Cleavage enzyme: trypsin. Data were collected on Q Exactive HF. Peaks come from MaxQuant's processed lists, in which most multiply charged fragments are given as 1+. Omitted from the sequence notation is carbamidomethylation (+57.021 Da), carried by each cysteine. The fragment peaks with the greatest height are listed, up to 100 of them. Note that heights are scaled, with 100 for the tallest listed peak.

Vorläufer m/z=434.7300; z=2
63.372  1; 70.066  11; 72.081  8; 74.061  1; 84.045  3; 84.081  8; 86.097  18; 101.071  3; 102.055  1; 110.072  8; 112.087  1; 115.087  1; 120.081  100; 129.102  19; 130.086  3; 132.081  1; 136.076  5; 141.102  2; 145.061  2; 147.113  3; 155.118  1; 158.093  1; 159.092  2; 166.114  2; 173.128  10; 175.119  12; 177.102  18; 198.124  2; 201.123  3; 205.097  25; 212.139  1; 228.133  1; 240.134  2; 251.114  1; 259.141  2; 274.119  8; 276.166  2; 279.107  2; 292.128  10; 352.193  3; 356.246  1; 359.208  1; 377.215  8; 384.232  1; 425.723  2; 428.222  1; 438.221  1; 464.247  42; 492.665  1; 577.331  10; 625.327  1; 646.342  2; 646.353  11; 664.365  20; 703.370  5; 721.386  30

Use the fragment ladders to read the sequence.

Charge 2+ and m/z 434.7300 put the neutral mass of the precursor at 867.445 Da.

y series, read from the C-terminus, starting from water plus a proton (19.018):
y1 175.119: +156.101 = R
y2 276.166: +101.047 = T
y3 377.215: +101.049 = T
y4 464.247: +87.032 = S
y5 577.331: +113.084 = L/I
y6 664.365: +87.034 = S
y7 721.386: +57.021 = G
Interval from the last y ion to the full peptide (MH+): 147.07 = F

From the N-terminus, the b series, with one proton (1.007) as its origin:
b2 205.097: +204.090 = perhaps F + G (order unknown)
b3 292.128: +87.031 = S

The assignment is FGSLSTTR, and calculation gives its mass as 867.445 Da. Telling L from I takes more than these masses.

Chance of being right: 99%
Explained peaks: 120.081 immonium F; 464.247 y4; 721.386 y7; 205.097 b2; 664.365 y6; 86.097 immonium L/I; 177.102 a2; 175.119 y1; 646.353 y6-H2O; 173.128 internal SL-CO; 577.331 y5; 292.128 b3; 274.119 b3-H2O; 377.215 y3; 703.370 y7-H2O; 201.123 internal SL; 352.193 y7-H2O++; 145.061 internal GS; 259.141 y2-NH3; 425.723 precursor-H2O++; 276.166 y2; 359.208 y3-H2O; 112.087 immonium R-NH3; 158.093 y1-NH3; 74.061 immonium T